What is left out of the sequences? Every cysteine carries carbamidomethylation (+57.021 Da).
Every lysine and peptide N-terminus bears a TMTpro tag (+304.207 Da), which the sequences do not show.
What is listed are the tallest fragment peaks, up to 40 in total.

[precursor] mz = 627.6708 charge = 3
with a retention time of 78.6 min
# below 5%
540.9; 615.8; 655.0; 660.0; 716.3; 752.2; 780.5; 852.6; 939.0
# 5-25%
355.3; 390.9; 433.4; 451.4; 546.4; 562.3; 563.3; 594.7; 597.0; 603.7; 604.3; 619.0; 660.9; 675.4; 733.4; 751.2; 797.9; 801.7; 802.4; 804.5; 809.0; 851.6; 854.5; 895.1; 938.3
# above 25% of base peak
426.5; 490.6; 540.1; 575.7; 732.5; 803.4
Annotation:
562.3,y4
675.4,y5 +L
732.5,y6 +G
803.4,y7 +A
780.5,b5
390.9,b5++
851.6,b6 +A
426.5,b6++
490.6,b7++ +Q
540.1,b8++ +V
575.7,b9++ +A
603.7,b10++ +G
797.9,b13++ +LNC
852.6,b6 isotope
Rank 1: SVM[Oxidation]AAAQVAGLNCLR, 90%
Mods: oxidation on M3
Protein: Heat shock 70 kDa protein 4L (HSPA4L, O95757)
Precursor neutral mass: 1879.991 Da

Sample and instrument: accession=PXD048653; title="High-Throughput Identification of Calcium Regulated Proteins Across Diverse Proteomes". The sample was sourced from Homo sapiens. Proteome integral solubility alteration (PISA) thermal stability assays were used to find proteins whose thermostability changes with calcium, across human cell lysate, yeast lysate and mouse mitochondria. In these runs, HEK293T lysates treated with EGTA, calcium, magnesium or calcium plus magnesium were heated over a 42-62 °C gradient, and the soluble fractions were TMTpro-multiplexed and fractionated. Experimental condition: strain: HEK293T; material: cell lysate, soluble fraction after heating; treatment: thermal gradient 42-62 °C (PISA); fraction: 2. Protease for the digest: trypsin. The spectra come from Orbitrap Eclipse, and fragmentation was by CID. Expect fragment mass errors of up to 0.5 m/z.